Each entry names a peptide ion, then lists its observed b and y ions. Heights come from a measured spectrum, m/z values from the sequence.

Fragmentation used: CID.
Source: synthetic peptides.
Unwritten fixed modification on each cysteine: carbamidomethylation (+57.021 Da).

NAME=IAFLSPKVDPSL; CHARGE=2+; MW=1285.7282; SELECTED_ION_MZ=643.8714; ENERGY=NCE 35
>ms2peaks
185.13   200 = b2 | 219.13   400 = y2 | 316.19   2300 = y3 | 332.20   3601 = b3 | 421.73   100 = y8++ | 431.21   500 = y4 |
445.28   2199 = b4 | 486.28   600 = b9++ | 532.31   1899 = b5 | 534.81   600 = b10++ | 551.81   3899 = y10++ | 578.32   2800 = b11++ |
587.33   200 = y11++ | 658.38   200 = y6 | 755.43   8998 = y7 | 757.46   200 = b7 | 842.46   9999 = y8 | 856.53   700 = b8 |
955.55   2500 = y9 | 971.56   4099 = b9 | 1068.61   200 = b10 | 1102.61   1600 = y10 | 1155.64   400 = b11 | 1173.65   200 = y11

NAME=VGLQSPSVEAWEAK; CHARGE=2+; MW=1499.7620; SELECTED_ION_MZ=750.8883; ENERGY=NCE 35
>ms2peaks
218.15   100 = y2 | 270.18   300 = b3 | 347.19   500 = y3 | 398.24   900 = b4 | 485.27   700 = b5 | 508.76   500 = y9++ |
533.27   800 = y4 | 552.27   100 = y10++ | 604.31   1000 = y5 | 616.30   700 = y11++ | 669.36   100 = b7 | 672.84   600 = y12++ |
701.35   300 = y13++ | 733.35   2400 = y6 | 768.43   300 = b8 | 832.42   300 = y7 | 897.47   300 = b9 | 919.45   500 = y8 |
968.50   300 = b10 | 1016.50   9999 = y9 | 1103.54   6298 = y10 | 1154.58   500 = b11 | 1231.60   700 = y11 | 1283.63   400 = b12 |
1354.66   200 = b13

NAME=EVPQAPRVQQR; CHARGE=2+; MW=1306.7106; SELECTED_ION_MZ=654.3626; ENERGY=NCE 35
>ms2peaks
392.23   300 = y6++ | 427.75   300 = y7++ | 431.24   200 = y3 | 530.30   300 = y4 | 540.31   4499 = y9++ | 589.84   9999 = y10++ |
622.32   1600 = b6 | 778.42   200 = b7 | 783.46   200 = y6 | 1005.55   200 = b9 | 1079.61   100 = y9 | 1133.61   600 = b10

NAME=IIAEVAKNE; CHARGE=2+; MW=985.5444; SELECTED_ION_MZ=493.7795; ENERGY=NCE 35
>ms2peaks
148.06   200 = y1 | 227.18   3501 = b2 | 262.10   900 = y2 | 298.21   700 = b3 | 380.70   500 = y7++ | 390.20   1500 = y3 |
420.25   800 = b8++ | 427.26   1400 = b4 | 437.24   400 = y8++ | 461.24   3999 = y4 | 526.32   1700 = b5 | 560.30   1999 = y5 |
597.36   1300 = b6 | 689.35   1300 = y6 | 725.46   1300 = b7 | 760.38   9999 = y7 | 839.50   1100 = b8 | 873.47   200 = y8

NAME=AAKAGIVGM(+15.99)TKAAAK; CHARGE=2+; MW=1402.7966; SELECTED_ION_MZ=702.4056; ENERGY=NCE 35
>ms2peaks
289.19   625 = y3 | 342.21   2500 = b4 | 360.22   1250 = y4 | 399.24   1250 = b5 | 512.32   6249 = b6 | 522.80   625 = b11++ |
558.32   1250 = b12++ | 567.32   2500 = y12++ | 589.37   1250 = y6 | 593.83   1250 = b13++ | 611.39   6249 = b7 | 629.35   5624 = b14++ |
631.37   5624 = y13++ | 666.89   1250 = y14++ | 668.41   625 = b8 | 736.40   625 = y7 | 793.42   6874 = y8 | 892.49   9999 = y9 |
916.49   625 = b10 | 1005.58   1875 = y10 | 1044.59   1875 = b11 | 1062.60   6249 = y11 | 1115.62   1250 = b12 | 1133.63   3750 = y12 |
1186.66   1875 = b13 | 1257.70   1250 = b14

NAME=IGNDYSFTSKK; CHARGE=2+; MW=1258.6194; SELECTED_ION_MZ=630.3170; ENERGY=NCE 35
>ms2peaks
275.21   100 = y2 | 285.16   400 = b3 | 362.24   600 = y3 | 400.18   2099 = b4 | 430.73   500 = y7++ | 463.29   1000 = y4 |
488.24   200 = y8++ | 545.26   6201 = y9++ | 557.26   100 = b10++ | 563.25   400 = b5 | 573.77   9999 = y10++ | 610.36   1300 = y5 |
650.28   100 = b6 | 697.39   3701 = y6 | 797.35   200 = b7 | 860.45   5200 = y7 | 898.39   100 = b8 | 975.48   1899 = y8 |
985.43   200 = b9 | 1089.52   900 = y9 | 1113.52   800 = b10 | 1146.54   1200 = y10

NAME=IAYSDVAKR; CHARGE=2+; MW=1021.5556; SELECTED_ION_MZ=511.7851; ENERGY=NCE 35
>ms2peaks
175.12   500 = y1 | 185.13   900 = b2 | 294.68   200 = y5++ | 303.21   900 = y2 | 338.19   400 = y6++ | 348.19   500 = b3 |
374.25   900 = y3 | 419.72   9999 = y7++ | 435.22   200 = b4 | 455.24   5497 = y8++ | 473.32   1400 = y4 | 550.25   300 = b5 |
588.35   1500 = y5 | 649.32   200 = b6 | 675.38   3601 = y6 | 720.36   100 = b7 | 838.44   4099 = y7 | 848.45   100 = b8 |
909.48   600 = y8

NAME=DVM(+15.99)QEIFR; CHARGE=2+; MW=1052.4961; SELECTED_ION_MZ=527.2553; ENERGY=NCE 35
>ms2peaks
175.12   500 = y1 | 215.10   600 = b2 | 322.19   2900 = y2 | 362.14   1400 = b3 | 420.21   9999 = y6++ | 435.27   1600 = y3 |
469.74   700 = y7++ | 490.20   400 = b4 | 564.31   1300 = y4 | 619.24   1300 = b5 | 692.37   3899 = y5 | 732.32   1700 = b6 |
839.41   3501 = y6 | 879.39   1000 = b7

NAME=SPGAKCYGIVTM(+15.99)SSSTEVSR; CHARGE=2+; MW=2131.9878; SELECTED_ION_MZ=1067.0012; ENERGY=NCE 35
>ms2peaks
441.25   1666 = b5 | 601.28   833 = b6 | 678.34   2500 = y6 | 764.34   2500 = b7 | 765.37   2500 = y7 | 821.36   1666 = b8 |
822.37   833 = b16++ | 852.41   4167 = y8 | 910.93   2500 = y16++ | 934.45   5834 = b9 | 946.45   5000 = y17++ | 974.96   9999 = y18++ |
999.44   2500 = y9 | 1023.49   4167 = y19++ | 1033.51   8334 = b10 | 1100.49   6664 = y10 | 1134.56   1666 = b11 | 1199.56   9164 = y11 |
1281.60   1666 = b12 | 1312.64   1666 = y12 | 1368.63   833 = b13 | 1369.66   5834 = y13 | 1532.73   3332 = y14 | 1692.76   4167 = y15 |
1772.78   1666 = b17

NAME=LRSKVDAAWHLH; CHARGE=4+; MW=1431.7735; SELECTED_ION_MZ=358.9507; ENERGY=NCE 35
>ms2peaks
135.60   435 = b2++ | 156.08   4492 = y1 | 195.47   290 = b5+++ | 198.10   435 = y4+++ | 203.61   2754 = y3++ | 221.78   724 = y5+++ |
233.81   580 = b6+++ | 243.16   1014 = b4++ | 245.46   290 = y6+++ | 257.49   435 = b7+++ | 269.16   4926 = y2 | 270.19   3913 = b2 |
281.17   1014 = b8+++ | 283.80   7826 = y7+++ | 292.70   7392 = b5++ | 296.65   2610 = y4++ | 316.83   4638 = y8+++ | 332.17   3188 = y5++ |
343.19   4057 = b9+++ | 350.21   9130 = b6++ | 367.69   6088 = y6++ | 385.73   2319 = b7++ | 388.54   435 = y10+++ | 388.88   3623 = b10+++ |
406.22   7099 = y3 | 421.25   3767 = b8++ | 425.20   9999 = y7++ | 426.58   1305 = b11+++ | 440.57   1594 = y11+++ | 474.74   3044 = y8++ |
485.32   8695 = b4 | 514.29   580 = b9++ | 582.82   3188 = b10++ | 584.39   870 = b5 | 592.30   4638 = y4 | 663.34   2610 = y5 |
699.41   290 = b6 | 734.37   580 = y6 | 770.45   290 = b7

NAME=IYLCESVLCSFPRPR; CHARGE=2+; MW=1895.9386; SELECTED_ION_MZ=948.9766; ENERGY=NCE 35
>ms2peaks
272.17   741 = y2 | 277.15   555 = b2 | 390.24   555 = b3 | 428.27   370 = y3 | 460.23   555 = y7++ | 516.77   1482 = y8++ |
525.33   2964 = y4 | 550.27   185 = b4 | 566.31   926 = y9++ | 609.82   9999 = y10++ | 672.39   2221 = y5 | 674.35   1666 = y11++ |
679.31   741 = b5 | 754.36   3703 = y12++ | 759.43   3147 = y6 | 766.34   370 = b6 | 810.90   4814 = y13++ | 813.39   185 = b13++ |
861.92   185 = b14++ | 865.41   1666 = b7 | 892.43   4260 = y14++ | 919.46   3889 = y7 | 978.50   741 = b8 | 1032.54   2778 = y8 |
1131.61   370 = y9 | 1138.53   741 = b9 | 1218.64   2221 = y10 | 1225.56   370 = b10 | 1347.68   741 = y11 | 1507.71   555 = y12 |
1620.80   185 = y13 | 1625.78   4074 = b13 | 1722.83   926 = b14

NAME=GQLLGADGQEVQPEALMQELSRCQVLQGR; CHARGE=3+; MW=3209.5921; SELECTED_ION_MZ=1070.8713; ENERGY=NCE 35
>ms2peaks
412.26   430 = b4 | 469.28   107 = b5 | 540.31   323 = b6 | 552.29   107 = y9++ | 655.34   430 = b7 | 712.36   107 = b8 |
737.38   215 = y12++ | 802.90   215 = y13++ | 840.42   430 = b9 | 859.45   215 = y14++ | 860.44   323 = y7 | 894.96   323 = y15++ |
959.49   323 = y16++ | 969.46   538 = b10 | 1008.01   4731 = y17++ | 1121.58   2903 = y19++ | 1186.10   3225 = y20++ | 1196.59   645 = b12 |
1250.13   1290 = y21++ | 1278.64   5912 = y22++ | 1320.13   107 = b24++ | 1336.15   5268 = y23++ | 1371.67   1936 = y24++ | 1400.18   9999 = y25++ |
1456.72   1720 = y26++ | 1493.72   107 = b15 | 1513.26   538 = y27++

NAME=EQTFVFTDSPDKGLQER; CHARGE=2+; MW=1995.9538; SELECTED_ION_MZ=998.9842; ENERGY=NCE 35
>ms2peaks
359.16   300 = b3 | 432.22   500 = y3 | 471.75   500 = y8++ | 506.22   400 = b4 | 515.27   500 = y9++ | 545.30   600 = y4 |
572.78   100 = y10++ | 602.33   2400 = y5 | 605.29   800 = b5 | 623.31   200 = y11++ | 696.84   800 = y12++ | 698.33   200 = b12++ |
726.84   200 = b13++ | 730.42   5698 = y6 | 746.38   800 = y13++ | 752.36   600 = b6 | 819.91   2800 = y14++ | 845.45   700 = y7 |
853.41   700 = b7 | 870.43   2600 = y15++ | 911.93   100 = b16++ | 934.46   2400 = y16++ | 942.50   3300 = y8 | 968.44   2099 = b8 |
1029.53   9999 = y9 | 1055.47   400 = b9 | 1144.56   1899 = y10 | 1152.52   100 = b10 | 1245.61   3701 = y11 | 1267.55   300 = b11 |
1392.68   6298 = y12 | 1395.64   100 = b12 | 1491.74   1200 = y13 | 1565.75   200 = b14 | 1638.81   200 = y14 | 1822.85   700 = b16

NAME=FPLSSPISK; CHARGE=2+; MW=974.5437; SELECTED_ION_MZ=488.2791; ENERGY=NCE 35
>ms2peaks
147.11   100 = y1 | 222.64   100 = y4++ | 234.14   200 = y2 | 245.13   1500 = b2 | 358.21   700 = b3 | 366.22   400 = y7++ |
414.74   9999 = y8++ | 444.28   500 = y4 | 445.24   500 = b4 | 531.31   900 = y5 | 532.28   200 = b5 | 618.35   3000 = y6 |
629.33   100 = b6 | 731.43   4099 = y7 | 742.41   200 = b7 | 828.48   700 = y8 | 829.45   400 = b8